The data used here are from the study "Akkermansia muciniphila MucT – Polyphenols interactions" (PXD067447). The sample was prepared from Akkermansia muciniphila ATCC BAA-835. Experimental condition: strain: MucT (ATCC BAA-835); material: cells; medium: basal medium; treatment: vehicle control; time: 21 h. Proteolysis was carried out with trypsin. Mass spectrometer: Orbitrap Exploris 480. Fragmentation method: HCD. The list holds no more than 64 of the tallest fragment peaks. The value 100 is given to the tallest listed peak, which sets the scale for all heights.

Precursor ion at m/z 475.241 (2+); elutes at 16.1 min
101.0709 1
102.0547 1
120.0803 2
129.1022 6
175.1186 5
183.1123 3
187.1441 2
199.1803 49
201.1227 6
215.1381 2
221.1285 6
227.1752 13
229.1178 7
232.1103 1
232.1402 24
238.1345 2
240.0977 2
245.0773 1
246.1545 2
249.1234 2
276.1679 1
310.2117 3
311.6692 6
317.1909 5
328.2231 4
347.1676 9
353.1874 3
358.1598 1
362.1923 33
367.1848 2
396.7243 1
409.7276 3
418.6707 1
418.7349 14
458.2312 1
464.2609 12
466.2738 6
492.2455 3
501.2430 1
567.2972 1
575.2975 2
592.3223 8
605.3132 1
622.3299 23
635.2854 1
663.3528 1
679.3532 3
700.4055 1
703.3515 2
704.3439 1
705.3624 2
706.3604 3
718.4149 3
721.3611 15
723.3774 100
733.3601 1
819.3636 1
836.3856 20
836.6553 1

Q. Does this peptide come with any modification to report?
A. No, none to report.

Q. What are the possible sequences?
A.
1. LDADFAAAR [95%]

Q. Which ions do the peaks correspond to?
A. 120.08 is immonium F, 175.12 is y1+, 201.12 is a2+, 229.12 is b2+, 246.15 is y2+, 317.19 is y3+, 703.35 is y7-H2O+, 721.36 is y7+, 819.36 is y8-NH3+, 836.39 is y8+
Likely also present: LITFKDGR/2 at m/z 475.28, with 227.18 is b2+, 232.14 is y2+, 328.22 is b3+, 347.17 is y3+, 622.33 is y5+, 718.41 is b6+, 723.38 is y6+